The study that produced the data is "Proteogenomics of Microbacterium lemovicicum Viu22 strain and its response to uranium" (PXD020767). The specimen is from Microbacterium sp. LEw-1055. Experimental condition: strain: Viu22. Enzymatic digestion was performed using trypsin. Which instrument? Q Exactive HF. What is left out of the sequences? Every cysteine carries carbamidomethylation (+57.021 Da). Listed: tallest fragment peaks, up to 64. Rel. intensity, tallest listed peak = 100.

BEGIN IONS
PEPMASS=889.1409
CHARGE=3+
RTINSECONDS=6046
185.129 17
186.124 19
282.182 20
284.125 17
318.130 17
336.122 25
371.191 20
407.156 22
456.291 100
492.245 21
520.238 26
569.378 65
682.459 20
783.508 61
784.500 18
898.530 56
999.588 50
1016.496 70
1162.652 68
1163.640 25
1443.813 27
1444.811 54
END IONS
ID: IADGYITTSGKDPALYTDTLLPALR (prob. 90%)
Molecular formula: C120H193N29O39; Precursor error: -0.1 ppm; Matched intensity: 74%; Backbone bonds with an ion: 10 of 24; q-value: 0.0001; Neutral mass: 2664.401 Da
Peak assignments: 185.129 -> b2, 186.124 -> int. GK, 282.182 -> int. PAL, 284.125 -> int. DPA, 318.130 -> int. TDT, 407.156 -> int. ADGY, 456.291 -> y4, 492.245 -> a5, 520.238 -> b5, 569.378 -> y5, 682.459 -> y6, 783.508 -> y7, 898.530 -> y8, 999.588 -> y9, 1162.652 -> y10, 1443.813 -> y13